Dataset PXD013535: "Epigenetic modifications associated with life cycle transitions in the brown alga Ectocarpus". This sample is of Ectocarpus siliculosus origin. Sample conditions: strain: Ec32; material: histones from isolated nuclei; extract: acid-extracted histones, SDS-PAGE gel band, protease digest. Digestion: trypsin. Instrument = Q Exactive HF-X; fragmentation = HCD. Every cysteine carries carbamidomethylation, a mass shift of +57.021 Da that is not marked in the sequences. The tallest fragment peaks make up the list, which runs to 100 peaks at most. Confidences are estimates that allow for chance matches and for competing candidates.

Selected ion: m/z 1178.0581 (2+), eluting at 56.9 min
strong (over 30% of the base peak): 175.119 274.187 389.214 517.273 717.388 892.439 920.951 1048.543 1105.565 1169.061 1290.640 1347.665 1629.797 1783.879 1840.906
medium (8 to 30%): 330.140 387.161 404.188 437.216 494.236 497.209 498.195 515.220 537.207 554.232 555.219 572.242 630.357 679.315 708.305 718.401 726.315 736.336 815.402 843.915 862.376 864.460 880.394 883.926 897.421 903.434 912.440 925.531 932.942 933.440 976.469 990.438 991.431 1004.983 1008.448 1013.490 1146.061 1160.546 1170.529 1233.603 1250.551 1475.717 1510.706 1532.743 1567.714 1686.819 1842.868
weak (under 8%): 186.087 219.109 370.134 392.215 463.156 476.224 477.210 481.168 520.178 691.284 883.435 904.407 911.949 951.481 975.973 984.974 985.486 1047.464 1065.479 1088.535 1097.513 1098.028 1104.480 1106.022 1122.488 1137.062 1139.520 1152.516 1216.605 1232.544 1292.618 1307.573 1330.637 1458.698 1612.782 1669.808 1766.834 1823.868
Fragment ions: 175.119 -> y1 +R, 274.187 -> y2 +V, 389.214 -> y3 +D, 517.273 -> y4 +Q, 630.357 -> y5 +L, 717.388 -> y6 +S, 864.460 -> y7 +F, 951.481 -> y8 +S, 1048.543 -> y9 +P, 1105.565 -> y10 +G, 1290.640 -> y12 +GQ, 1347.665 -> y13 +G, 1475.717 -> y14 +Q, 1532.743 -> y15 +G, 1629.797 -> y16 +P, 815.402 -> y16^2, 1686.819 -> y17 +G, 843.915 -> y17^2, 1783.879 -> y18 +P, 892.439 -> y18^2, 1840.906 -> y19 +G, 920.951 -> y19^2, 984.974 -> y20^2 +Q, 1013.490 -> y21^2 +G, 1106.022 -> y23^2 +GQ, 330.140 -> b4, 387.161 -> b5 +G, 515.220 -> b6 +Q, 572.242 -> b7 +G, 726.315 -> b9 +PG, 880.394 -> b11 +PG, 1008.448 -> b12 +Q, 1065.479 -> b13 +G, 1122.488 -> b14 +G, 1250.551 -> b15 +Q, 1307.573 -> b16 +G, 1088.535 -> y10-NH3, 1216.605 -> y11-NH3, 1330.637 -> y13-NH3, 1458.698 -> y14-NH3, 1612.782 -> y16-NH3, 1766.834 -> y18-NH3, 883.435 -> y18-H2O^2, 883.926 -> y18-NH3^2, 1823.868 -> y19-NH3, 911.949 -> y19-H2O^2, 912.440 -> y19-NH3^2, 975.973 -> y20-H2O^2, 976.469 -> y20-NH3^2, 1004.983 -> y21-NH3^2, 1097.513 -> y23-NH3^2, 370.134 -> b5-NH3, 497.209 -> b6-H2O, 498.195 -> b6-NH3, 554.232 -> b7-H2O, 555.219 -> b7-NH3, 708.305 -> b9-H2O, 862.376 -> b11-H2O, 990.438 -> b12-H2O, 991.431 -> b12-NH3, 1047.464 -> b13-H2O, 1104.480 -> b14-H2O, 1232.544 -> b15-H2O, 1169.061 -> precursor-H2O^2, 186.087 -> int GQ, 437.216 -> int PGPGQ, 494.236 -> int PGPGQG
Match: SGGQGQGPGPGQGGQGPSFSLQDVR
Estimated probability: 0.99
Elemental formula: C97H151N33O36; Calculated mass: 2354.0999 Da; Mass error: +0.7 ppm; Intensity explained: 82%; Cleavages seen: 22 of 24; Protein match: RRM domain-containing protein (Esi_0144_0071, D7FKJ7); Position in protein: 400-424; Residues the ladder does not order: S1-G2, G3-Q4